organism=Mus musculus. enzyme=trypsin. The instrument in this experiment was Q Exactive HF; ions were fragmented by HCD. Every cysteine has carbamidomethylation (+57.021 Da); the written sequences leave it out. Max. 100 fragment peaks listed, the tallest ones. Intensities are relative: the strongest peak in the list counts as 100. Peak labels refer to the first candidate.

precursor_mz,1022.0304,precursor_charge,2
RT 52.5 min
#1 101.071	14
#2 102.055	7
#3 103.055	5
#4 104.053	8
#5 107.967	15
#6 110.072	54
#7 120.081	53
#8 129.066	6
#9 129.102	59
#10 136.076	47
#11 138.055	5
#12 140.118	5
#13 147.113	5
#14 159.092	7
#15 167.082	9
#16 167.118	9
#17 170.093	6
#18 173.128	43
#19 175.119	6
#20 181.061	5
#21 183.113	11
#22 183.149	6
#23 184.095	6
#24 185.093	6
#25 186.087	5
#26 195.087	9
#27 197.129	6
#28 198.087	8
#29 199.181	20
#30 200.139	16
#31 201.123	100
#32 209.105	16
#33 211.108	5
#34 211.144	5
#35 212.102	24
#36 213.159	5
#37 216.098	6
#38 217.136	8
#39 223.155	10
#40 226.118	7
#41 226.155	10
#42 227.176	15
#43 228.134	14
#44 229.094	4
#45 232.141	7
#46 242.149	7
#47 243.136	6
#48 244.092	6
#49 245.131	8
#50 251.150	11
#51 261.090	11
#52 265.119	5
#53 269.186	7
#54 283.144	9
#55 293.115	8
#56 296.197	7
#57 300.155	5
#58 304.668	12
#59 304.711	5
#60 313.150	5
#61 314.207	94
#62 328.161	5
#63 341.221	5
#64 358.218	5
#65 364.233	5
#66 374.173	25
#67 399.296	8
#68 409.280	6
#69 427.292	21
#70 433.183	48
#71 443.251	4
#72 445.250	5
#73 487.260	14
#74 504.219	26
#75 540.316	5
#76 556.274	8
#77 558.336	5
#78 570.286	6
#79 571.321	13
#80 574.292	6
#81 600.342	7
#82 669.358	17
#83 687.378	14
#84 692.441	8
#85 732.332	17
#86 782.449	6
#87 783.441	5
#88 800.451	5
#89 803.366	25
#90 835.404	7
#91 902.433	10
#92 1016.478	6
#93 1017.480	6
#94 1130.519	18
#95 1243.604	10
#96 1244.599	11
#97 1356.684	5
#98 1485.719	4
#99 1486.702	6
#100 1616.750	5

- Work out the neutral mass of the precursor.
  Neutral mass = 2 × (m/z − 1.00728) = 2042.046 Da.

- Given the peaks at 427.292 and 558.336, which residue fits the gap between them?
  Here the gap is 131.044, a match for methionine (M) with its residue mass of 131.040.

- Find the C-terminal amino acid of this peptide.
  Tyrosine, Y.

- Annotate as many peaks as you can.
  102.055 -> imm E; 104.053 -> imm M; 110.072 -> imm H; 136.076 -> imm Y; 173.128 -> a2; 183.113 -> b2-H2O; 195.087 -> int(HG); 199.181 -> int(LI-CO); 200.139 -> int(IN-CO); 201.123 -> b2; 209.105 -> int(AH); 213.159 -> int(VL); 217.136 -> int(IM-CO); 227.176 -> int(LI); 228.134 -> int(IN); 229.094 -> int(NN); 245.131 -> int(IM); 261.090 -> int(ME); 296.197 -> b3-H2O; 300.155 -> int(AK[Succinyl]); 314.207 -> b3; 328.161 -> int(NNV); 358.218 -> int(LIM); 374.173 -> int(IME); 399.296 -> a4; 409.280 -> b4-H2O; 427.292 -> b4; 433.183 -> y4; 487.260 -> int(LIME); 504.219 -> y5; 540.316 -> b5-H2O; 558.336 -> b5; 669.358 -> b6-H2O; 687.378 -> b6; 732.332 -> y6; 782.449 -> b7-H2O; 800.451 -> b7; 803.366 -> y7; 902.433 -> y8; 1016.478 -> y9; 1017.480 -> y9 M+1; 1130.519 -> y10; 1243.604 -> y11; 1244.599 -> y11 M+1; 1356.684 -> y12; 1485.719 -> y13; 1616.750 -> y14

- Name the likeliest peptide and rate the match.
  1. TVLIMELINNVAK[Succinyl]AHGGY, probability 90%

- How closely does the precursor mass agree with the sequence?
  The calculated m/z equals 1022.0326; accordingly, the error equals -2.2 ppm.

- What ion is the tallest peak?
  The peak at m/z 201.123 is b2: the first 2 residues (TV), charge 1+.

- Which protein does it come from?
  ATP synthase F(1) complex catalytic subunit beta, mitochondrial (Atp5f1b, P56480), residues 213 to 230.